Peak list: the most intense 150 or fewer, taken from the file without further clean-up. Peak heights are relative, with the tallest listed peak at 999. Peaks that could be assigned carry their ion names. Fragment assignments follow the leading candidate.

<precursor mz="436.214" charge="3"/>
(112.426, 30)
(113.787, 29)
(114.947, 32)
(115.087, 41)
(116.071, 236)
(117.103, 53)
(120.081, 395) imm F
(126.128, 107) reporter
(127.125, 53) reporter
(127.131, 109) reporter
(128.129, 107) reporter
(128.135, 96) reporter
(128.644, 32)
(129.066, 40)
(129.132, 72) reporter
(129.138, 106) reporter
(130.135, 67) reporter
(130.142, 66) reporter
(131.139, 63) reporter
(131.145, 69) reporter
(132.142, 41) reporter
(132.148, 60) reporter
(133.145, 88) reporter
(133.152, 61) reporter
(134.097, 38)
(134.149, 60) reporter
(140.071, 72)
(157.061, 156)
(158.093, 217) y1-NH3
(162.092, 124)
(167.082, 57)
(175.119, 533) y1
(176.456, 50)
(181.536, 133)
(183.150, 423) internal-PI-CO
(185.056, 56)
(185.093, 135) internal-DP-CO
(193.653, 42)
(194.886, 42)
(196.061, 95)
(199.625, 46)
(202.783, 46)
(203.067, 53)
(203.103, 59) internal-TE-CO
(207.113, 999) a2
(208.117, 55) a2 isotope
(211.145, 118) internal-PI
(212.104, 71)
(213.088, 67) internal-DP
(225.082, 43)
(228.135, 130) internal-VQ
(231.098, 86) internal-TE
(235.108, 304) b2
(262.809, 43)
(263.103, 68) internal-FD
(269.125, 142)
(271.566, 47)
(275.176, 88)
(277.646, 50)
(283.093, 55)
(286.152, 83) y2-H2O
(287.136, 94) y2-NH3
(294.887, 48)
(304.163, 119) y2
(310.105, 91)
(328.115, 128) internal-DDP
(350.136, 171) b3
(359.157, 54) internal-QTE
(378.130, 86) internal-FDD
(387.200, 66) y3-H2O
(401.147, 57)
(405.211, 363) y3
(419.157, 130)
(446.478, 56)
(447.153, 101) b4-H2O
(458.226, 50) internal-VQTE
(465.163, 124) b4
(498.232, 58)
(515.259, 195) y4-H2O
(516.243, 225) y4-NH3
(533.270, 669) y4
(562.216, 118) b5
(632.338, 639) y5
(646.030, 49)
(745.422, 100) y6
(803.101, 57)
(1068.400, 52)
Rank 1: SFDDPIVQTER - 99%
Molecular formula: C56H87N15O21; Theoretical neutral mass: 1305.6201 Da; Intensity explained: 76%; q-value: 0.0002; Protein: Heat shock 70 kDa protein 4L (Hspa4l, P48722); Neutral mass: 1305.620 Da

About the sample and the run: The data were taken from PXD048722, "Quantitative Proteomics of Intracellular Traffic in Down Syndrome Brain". The sample was obtained from Mus musculus. Experimental condition: strain: Ts65Dn x B6C3F1 offspring; material: cerebral cortex synaptic fraction; extract: Triton-insoluble synaptic fraction. Proteins were cut into peptides with trypsin. Instrument of acquisition: Orbitrap Fusion.